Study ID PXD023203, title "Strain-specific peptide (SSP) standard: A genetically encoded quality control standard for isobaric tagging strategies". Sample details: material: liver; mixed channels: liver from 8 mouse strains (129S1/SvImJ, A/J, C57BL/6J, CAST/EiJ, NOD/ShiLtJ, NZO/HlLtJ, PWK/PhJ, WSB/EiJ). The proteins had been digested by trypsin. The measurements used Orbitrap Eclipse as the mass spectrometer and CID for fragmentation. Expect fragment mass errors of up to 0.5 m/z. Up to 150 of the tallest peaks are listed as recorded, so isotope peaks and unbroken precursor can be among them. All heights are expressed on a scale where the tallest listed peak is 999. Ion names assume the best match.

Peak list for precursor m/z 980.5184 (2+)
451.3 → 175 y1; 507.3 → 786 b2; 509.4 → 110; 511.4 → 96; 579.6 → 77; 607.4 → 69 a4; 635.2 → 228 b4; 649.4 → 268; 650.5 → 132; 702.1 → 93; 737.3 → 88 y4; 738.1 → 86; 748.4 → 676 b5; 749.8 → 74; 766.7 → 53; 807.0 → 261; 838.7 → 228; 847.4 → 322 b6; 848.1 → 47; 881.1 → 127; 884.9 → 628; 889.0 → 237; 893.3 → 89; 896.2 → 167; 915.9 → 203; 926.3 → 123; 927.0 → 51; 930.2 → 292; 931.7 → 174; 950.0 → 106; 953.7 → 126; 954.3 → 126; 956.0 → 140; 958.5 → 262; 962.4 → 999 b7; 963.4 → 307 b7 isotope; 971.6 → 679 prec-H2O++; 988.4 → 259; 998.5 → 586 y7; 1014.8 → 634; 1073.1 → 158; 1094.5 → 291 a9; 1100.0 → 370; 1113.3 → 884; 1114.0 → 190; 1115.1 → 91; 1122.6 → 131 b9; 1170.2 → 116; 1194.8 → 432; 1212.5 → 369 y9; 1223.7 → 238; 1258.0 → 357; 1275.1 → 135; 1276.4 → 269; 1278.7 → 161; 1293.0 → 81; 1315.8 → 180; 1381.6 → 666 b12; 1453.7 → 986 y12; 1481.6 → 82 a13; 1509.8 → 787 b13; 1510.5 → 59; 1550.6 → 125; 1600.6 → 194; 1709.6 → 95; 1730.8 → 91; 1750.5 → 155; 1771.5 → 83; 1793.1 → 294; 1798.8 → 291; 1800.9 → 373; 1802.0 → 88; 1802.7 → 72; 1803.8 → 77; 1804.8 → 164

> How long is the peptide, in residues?
Its length is 14 residues.

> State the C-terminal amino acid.
K (lysine).

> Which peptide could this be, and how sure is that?
[+304.2071]-SDGALVDCGTSAQK[+304.2071] - 0.99

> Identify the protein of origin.
Sepiapterin reductase (Spr, Q64105), residues 228 to 241.